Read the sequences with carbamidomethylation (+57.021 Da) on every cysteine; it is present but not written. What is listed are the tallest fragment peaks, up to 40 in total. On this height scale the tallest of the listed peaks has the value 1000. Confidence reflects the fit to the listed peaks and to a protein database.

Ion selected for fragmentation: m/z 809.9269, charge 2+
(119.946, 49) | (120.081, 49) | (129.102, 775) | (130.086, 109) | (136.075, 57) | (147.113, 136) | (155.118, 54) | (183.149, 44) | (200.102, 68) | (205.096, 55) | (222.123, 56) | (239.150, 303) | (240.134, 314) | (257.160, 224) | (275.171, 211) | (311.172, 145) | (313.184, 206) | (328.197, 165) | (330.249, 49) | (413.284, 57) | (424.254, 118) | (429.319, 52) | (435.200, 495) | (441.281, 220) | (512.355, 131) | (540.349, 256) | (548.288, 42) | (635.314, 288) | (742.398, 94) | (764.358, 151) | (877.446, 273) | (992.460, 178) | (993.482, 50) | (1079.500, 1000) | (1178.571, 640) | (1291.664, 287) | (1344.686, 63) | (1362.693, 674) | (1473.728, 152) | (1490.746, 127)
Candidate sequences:
- KQALVSDLESICGAK 99%
Formula: C68H119N19O24S | Monoisotopic mass: 1617.8396 Da | Taxon: Mus musculus | Measured neutral mass: 1617.839 Da | Stretches of unproven order: G13-A14
Fragment assignments: y(1) (147.11) | y(3) (275.17) | y(4) (435.20) | y(5) (548.29) | y(6) (635.31) | y(7) (764.36) | y(8) (877.45) | y(9) (992.46) | y(10) (1079.50) | y(11) (1178.57) | y(12) (1291.66) | y(13) (1362.69) | y(14) (1490.75) | b(2) (257.16) | b(3) (328.20) | b(4) (441.28) | b(5) (540.35) | b(7) (742.40) | b(12) (1344.69) | y(1)-H2O (129.10) | y(1)-NH3 (130.09) | y(14)-NH3 (1473.73) | b(2)-H2O (239.15) | b(2)-NH3 (240.13) | b(3)-NH3 (311.17) | b(4)-NH3 (424.25) | a(4) (413.28) | a(5) (512.36) | int QA (200.10) | int QAL (313.18)

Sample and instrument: Species sampled: Mus musculus. The sample: material: whole brain lysate immunoprecipitate; treatment: control IgG IP; extract: gel plug in-gel tryptic digest. Digestion of the proteins employed trypsin. Recorded with HCD fragmentation (instrument: Q Exactive Plus).